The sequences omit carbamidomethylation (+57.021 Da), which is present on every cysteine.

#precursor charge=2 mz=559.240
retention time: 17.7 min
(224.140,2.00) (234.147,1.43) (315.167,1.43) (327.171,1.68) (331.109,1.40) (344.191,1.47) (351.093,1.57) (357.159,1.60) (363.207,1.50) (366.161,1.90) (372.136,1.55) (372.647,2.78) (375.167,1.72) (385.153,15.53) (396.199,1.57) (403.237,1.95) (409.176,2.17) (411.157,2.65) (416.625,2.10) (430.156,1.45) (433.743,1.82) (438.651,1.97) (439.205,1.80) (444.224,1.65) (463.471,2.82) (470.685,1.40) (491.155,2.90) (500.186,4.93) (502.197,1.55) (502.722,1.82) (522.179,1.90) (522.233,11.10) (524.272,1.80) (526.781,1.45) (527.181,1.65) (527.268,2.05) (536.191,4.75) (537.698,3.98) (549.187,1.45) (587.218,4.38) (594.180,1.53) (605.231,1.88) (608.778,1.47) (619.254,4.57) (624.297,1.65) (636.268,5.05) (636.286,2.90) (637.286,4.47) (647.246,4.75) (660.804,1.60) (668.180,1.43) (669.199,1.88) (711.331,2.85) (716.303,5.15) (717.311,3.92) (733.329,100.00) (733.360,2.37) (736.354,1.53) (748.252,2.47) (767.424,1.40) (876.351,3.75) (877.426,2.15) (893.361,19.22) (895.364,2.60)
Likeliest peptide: [-17.0265]-QICPNCQSK (confidence 0.99)
Modified residues: cyclisation to pyroglutamate on the N-terminus; Explained intensity: 57%; Backbone bonds with an ion: 4 of 8; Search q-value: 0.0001; Protein: TIGR02300 family protein (CCNA_03705, A0A0H3CDT2); Residues: 10-18; Organism: Caulobacter vibrioides; Order taken from the database: Q1-I2, P4-N5, C6-Q7, S8-K9
Assignments:
234.147,y2
344.191,y3-H2O
357.159,a3
385.153,b3
522.233,y4
619.254,y5-NH3
716.303,y6-NH3
717.311,y6-NH3+i
733.329,y6
893.361,y7

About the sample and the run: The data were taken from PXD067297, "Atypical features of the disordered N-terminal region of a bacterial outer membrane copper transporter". This one is from Caulobacter vibrioides NA1000. enzyme=trypsin. The mass spectrometer was timsTOF Pro.